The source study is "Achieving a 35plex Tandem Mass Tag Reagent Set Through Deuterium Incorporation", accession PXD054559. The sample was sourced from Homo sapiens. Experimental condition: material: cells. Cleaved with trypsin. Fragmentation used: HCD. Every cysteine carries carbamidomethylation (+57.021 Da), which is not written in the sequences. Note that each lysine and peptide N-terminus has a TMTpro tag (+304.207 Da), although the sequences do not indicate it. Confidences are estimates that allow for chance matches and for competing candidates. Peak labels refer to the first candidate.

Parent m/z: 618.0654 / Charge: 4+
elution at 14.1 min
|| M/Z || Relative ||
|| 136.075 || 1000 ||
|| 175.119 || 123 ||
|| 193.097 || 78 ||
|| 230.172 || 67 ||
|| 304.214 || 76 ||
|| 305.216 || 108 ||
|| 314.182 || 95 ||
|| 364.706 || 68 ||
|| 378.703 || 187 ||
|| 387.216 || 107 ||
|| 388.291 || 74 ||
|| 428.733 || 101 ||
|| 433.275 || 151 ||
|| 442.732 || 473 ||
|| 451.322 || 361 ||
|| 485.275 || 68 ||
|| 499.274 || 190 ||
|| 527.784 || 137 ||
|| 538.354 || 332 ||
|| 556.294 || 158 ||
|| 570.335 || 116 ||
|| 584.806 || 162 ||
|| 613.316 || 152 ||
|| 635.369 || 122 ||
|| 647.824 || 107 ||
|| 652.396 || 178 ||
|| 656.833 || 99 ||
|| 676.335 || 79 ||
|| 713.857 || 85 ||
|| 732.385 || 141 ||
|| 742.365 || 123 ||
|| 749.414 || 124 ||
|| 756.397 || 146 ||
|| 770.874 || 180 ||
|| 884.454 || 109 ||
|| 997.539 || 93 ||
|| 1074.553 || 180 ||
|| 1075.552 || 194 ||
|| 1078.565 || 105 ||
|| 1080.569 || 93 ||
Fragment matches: {"451.32": "y1 +K", "538.35": "y2 +S", "652.40": "y3 +N", "433.28": "b1 +Q", "570.34": "b2 +H", "314.18": "b3 2+ +G", "756.40": "b4 +E", "378.70": "b4 2+", "884.45": "b5 +Q", "442.73": "b5 2+", "997.54": "b6 +L", "499.27": "b6 2+", "527.78": "b7 2+ +G", "556.29": "b8 2+ +G", "584.81": "b9 2+ +G", "613.32": "b10 2+ +G", "656.83": "b11 2+ +S", "713.86": "b13 2+ +GG", "742.37": "b14 2+ +G", "770.87": "b15 2+ +G", "635.37": "y3-NH3", "749.41": "y4-NH3", "647.82": "b11-H2O 2+", "676.34": "b12-H2O 2+", "136.08": "imm Y", "305.22": "tag ion"}
Best candidate: QHGEQLGGGGSGGGGYNNSK (confident, 99%)
Error: +1.4 ppm
Backbone bonds with an ion: 17 of 19
Organism: Homo sapiens
Observed mass: 2468.232 Da
Order not fixed by the main ion series: Y16-N17